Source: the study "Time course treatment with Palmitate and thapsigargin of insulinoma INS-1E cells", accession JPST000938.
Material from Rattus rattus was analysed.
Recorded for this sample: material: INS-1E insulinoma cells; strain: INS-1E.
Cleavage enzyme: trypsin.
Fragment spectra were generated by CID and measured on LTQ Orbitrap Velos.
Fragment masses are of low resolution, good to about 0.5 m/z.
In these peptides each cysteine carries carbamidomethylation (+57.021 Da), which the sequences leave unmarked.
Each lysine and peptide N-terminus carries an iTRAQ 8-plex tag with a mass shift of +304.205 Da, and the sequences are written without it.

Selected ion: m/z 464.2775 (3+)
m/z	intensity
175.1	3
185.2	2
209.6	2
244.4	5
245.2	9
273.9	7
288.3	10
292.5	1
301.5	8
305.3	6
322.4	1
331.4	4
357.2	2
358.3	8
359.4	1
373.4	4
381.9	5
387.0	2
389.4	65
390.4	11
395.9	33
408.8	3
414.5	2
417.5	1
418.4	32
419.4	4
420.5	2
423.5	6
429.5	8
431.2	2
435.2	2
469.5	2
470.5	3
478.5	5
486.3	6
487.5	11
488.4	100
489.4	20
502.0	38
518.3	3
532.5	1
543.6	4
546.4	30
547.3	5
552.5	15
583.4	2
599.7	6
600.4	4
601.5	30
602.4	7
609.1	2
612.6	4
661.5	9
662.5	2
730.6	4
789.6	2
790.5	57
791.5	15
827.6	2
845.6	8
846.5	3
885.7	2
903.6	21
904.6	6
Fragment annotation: 175.1 y1, 288.3 y2, 389.4 y3, 488.4 y4, 601.5 y5, 301.5 y5²⁺, 730.6 y6, 845.6 y7, 423.5 y7²⁺, 487.5 y8²⁺, 418.4 b1, 546.4 b2, 661.5 b3, 790.5 b4, 395.9 b4²⁺, 903.6 b5, 502.0 b6²⁺, 552.5 b7²⁺, 419.4 b1 13C, 489.4 y4 13C, 547.3 b2 13C, 602.4 y5 13C, 662.5 b3 13C, 791.5 b4 13C, 846.5 y7 13C, 904.6 b5 13C
What it could be:
* LQDELVTLR	0.99
Chemical formula: C54[13C]7H107N16[15N]O19 | Precursor mass error: -2.0 ppm | Intensity explained: 80% | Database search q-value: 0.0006 | Stretches of unproven order: none